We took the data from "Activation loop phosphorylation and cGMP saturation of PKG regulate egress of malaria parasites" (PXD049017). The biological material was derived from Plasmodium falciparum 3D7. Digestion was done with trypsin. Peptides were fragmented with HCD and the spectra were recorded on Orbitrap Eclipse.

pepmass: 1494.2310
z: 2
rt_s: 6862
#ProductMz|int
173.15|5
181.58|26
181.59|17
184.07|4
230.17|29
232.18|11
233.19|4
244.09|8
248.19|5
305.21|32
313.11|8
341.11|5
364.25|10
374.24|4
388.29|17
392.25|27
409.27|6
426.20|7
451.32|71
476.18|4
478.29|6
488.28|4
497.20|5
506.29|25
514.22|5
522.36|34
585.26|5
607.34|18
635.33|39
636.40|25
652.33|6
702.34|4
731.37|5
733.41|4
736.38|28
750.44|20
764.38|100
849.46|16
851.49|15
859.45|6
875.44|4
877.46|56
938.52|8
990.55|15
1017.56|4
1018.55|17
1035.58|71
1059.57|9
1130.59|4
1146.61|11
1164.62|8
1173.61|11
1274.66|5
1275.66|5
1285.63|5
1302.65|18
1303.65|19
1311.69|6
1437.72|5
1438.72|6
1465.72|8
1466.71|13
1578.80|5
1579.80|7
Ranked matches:
  [TMTpro]-SNEELLS[Phospho]NEYLFEPSTNNAK[TMTpro] (0.99)
Modified residues: a TMTpro tag on the N-terminus, phosphorylation on S7 and a TMTpro tag on K20 | Chemical formula: C115[13C]14H202N27[15N]4O47P | Precursor error: +0.5 ppm | Explained intensity: 79% | Protein match: Chloroquine resistance marker protein (PF3D7_1343800, C0H5G6) | Residues: 2810-2829 | Organism: Plasmodium falciparum | Precursor neutral mass: 2986.447 Da | Order taken from the database: S7-L11
Peak annotations:
m/z 244.09: internal NE
m/z 305.21: cleaved tag
m/z 364.25: a1
m/z 392.25: b1
m/z 451.32: y1
m/z 478.29: a2
m/z 488.28: b2-H2O
m/z 506.29: b2
m/z 514.22: internal PSTNN
m/z 522.36: y2
m/z 585.26: internal PSTNNA
m/z 607.34: a3
m/z 635.33: b3
m/z 636.40: y3
m/z 733.41: y4-NH3
m/z 736.38: a4
m/z 750.44: y4
m/z 764.38: b4
m/z 849.46: a5
m/z 851.49: y5
m/z 859.45: b5-H2O
m/z 877.46: b5
m/z 938.52: y6
m/z 990.55: b6
m/z 1017.56: y7-H2O
m/z 1018.55: y7-NH3
m/z 1035.58: y7
m/z 1059.57: b7-H3PO4
m/z 1146.61: y8-H2O
m/z 1164.62: y8
m/z 1173.61: b8-H3PO4
m/z 1302.65: b9-H3PO4
m/z 1303.65: b9-H3PO4 M+1
m/z 1311.69: y9
m/z 1465.72: b10-H3PO4
m/z 1466.71: b10-H3PO4 M+1
m/z 1578.80: b11-H3PO4
m/z 1579.80: b11-H3PO4 M+1